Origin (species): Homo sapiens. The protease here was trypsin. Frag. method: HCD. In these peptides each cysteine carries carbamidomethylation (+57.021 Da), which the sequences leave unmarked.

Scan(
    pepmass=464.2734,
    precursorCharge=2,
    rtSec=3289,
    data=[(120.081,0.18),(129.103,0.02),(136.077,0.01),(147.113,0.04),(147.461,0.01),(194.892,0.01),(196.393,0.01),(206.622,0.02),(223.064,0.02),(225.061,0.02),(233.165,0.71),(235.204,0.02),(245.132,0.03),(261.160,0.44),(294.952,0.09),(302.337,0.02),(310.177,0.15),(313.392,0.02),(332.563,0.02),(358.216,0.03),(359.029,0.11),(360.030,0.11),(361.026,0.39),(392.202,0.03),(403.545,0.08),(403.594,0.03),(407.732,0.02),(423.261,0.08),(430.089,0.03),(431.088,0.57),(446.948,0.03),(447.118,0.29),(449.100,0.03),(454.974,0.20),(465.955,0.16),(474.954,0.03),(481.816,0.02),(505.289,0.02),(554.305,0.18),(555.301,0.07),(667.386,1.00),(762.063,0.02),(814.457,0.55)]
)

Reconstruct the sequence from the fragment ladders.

Precursor record: m/z 464.2734 | charge 2+ | neutral mass 926.532 Da.

y ions: C-terminus first, starting mass water plus a proton (19.018):
y1 147.113: +128.095 = K
y2 310.177: +163.064 = Y
y3 423.261: +113.084 = L/I
y4 554.305: +131.044 = M
y5 667.386: +113.081 = L/I
y6 814.457: +147.071 = F
Final y -> MH+: 113.08 = L/I

b series, reading in from the N-terminus, initial value a proton (1.007):
b2 261.160: +260.153 = possibly F + L/I (order not shown)
b4 505.289: +244.129 = possibly F + P, or L/I + M (order not shown)
End of the b ladder to MH+ - H2O: 404.24 = residues not identified by this step

Peptide matched to the spectrum: IFIMLYK, computed mass 926.530 Da. The masses do not tell L from I, so that choice is not read from the ladders.

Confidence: confident
Ions assigned: 147.113 y1 | 310.177 y2 | 423.261 y3 | 554.305 y4 | 667.386 y5 | 814.457 y6 | 407.732 y6(2+) | 261.160 b2 | 505.289 b4 | 129.103 y1-H2O | 233.165 a2 | 245.132 int(IM) | 358.216 int(IML) | 392.202 int(FIM) | 120.081 imm. F | 136.077 imm. Y